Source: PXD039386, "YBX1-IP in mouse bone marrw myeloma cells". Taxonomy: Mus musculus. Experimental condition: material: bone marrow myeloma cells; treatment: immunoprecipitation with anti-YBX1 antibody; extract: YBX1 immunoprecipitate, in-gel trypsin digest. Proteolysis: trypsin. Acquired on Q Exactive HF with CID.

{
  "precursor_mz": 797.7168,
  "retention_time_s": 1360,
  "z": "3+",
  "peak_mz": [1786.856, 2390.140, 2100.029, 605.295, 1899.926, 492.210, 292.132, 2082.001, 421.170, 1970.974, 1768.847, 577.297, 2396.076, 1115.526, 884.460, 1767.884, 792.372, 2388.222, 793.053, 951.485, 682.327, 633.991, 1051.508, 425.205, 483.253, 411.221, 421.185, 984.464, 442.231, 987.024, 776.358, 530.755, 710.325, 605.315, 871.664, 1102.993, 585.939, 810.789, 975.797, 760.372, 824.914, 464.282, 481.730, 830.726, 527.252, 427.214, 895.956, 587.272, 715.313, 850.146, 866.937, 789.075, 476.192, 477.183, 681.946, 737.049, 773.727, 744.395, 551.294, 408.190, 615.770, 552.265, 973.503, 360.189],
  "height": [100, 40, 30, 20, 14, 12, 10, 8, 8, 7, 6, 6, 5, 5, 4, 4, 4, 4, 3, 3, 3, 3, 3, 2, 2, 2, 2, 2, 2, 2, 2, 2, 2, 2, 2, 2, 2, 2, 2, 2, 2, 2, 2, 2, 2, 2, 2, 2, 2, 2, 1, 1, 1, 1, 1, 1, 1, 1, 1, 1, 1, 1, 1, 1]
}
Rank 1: YQEALPTVANSTGPHAASC(pam)FGAK [very low, 25%]
Observed mass: 2390.129 Da
Fragment annotation: 481.730 = y9++; 1786.856 = y18; 1899.926 = y19 +L; 1970.974 = y20 +A; 2100.029 = y21 +E; 292.132 = b2 +YQ; 421.170 = b3 +E; 492.210 = b4 +A; 605.295 = b5 +L; 973.503 = b9; 1768.847 = y18-H2O; 2082.001 = y21-H2O; 884.460 = b8-H2O; 577.297 = a5; 442.231 = internal-QEAL; 483.253 = internal-PTVAN